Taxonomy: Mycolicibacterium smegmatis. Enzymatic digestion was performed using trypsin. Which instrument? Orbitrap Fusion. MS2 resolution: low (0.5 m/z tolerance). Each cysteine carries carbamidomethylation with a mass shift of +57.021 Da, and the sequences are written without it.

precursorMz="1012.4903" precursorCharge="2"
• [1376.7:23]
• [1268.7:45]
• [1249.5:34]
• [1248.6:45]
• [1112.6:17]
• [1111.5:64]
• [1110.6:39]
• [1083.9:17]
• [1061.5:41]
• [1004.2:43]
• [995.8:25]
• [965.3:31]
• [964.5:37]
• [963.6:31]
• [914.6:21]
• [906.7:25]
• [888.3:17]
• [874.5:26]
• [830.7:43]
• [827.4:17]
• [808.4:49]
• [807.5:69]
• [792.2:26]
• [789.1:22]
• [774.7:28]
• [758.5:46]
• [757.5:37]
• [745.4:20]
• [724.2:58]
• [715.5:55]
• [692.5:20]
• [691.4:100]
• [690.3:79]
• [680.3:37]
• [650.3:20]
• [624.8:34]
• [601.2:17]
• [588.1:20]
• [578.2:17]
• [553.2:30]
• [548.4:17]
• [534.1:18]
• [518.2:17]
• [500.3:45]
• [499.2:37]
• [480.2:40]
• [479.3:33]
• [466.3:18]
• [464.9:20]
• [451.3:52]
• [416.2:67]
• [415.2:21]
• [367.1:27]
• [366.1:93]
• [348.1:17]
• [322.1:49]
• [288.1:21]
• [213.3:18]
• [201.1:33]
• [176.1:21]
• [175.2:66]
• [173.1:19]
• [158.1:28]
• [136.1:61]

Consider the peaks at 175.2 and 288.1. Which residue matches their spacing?
The two peaks differ by 112.9; this matches leucine or isoleucine (L/I), residue mass 113.1.

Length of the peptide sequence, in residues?
Residue count: 17.

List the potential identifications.
1. YSDIVAQHFGTDHHQIR: very strong, 99%

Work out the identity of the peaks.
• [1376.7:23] [?]
• [1268.7:45] [?]
• [1249.5:34] [?]
• [1248.6:45] [?]
• [1112.6:17] [?]
• [1111.5:64] [?]
• [1110.6:39] [y9]
• [1083.9:17] [?]
• [1061.5:41] [b9]
• [1004.2:43] [?]
• [995.8:25] [?]
• [965.3:31] [?]
• [964.5:37] [?]
• [963.6:31] [y8]
• [914.6:21] [b8]
• [906.7:25] [?]
• [888.3:17] [?]
• [874.5:26] [?]
• [830.7:43] [?]
• [827.4:17] [?]
• [808.4:49] [?]
• [807.5:69] [?]
• [792.2:26] [?]
• [789.1:22] [?]
• [774.7:28] [?]
• [758.5:46] [?]
• [757.5:37] [?]
• [745.4:20] [?]
• [724.2:58] [?]
• [715.5:55] [?]
• [692.5:20] [?]
• [691.4:100] [?]
• [690.3:79] [y5]
• [680.3:37] [?]
• [650.3:20] [?]
• [624.8:34] [?]
• [601.2:17] [?]
• [588.1:20] [?]
• [578.2:17] [b5]
• [553.2:30] [y4]
• [548.4:17] [?]
• [534.1:18] [?]
• [518.2:17] [?]
• [500.3:45] [?]
• [499.2:37] [?]
• [480.2:40] [?]
• [479.3:33] [b4]
• [466.3:18] [?]
• [464.9:20] [?]
• [451.3:52] [a4]
• [416.2:67] [y3]
• [415.2:21] [?]
• [367.1:27] [b3 isotope]
• [366.1:93] [b3]
• [348.1:17] [b3-H2O]
• [322.1:49] [?]
• [288.1:21] [y2]
• [213.3:18] [?]
• [201.1:33] [?]
• [176.1:21] [?]
• [175.2:66] [y1]
• [173.1:19] [?]
• [158.1:28] [y1-NH3]
• [136.1:61] [?]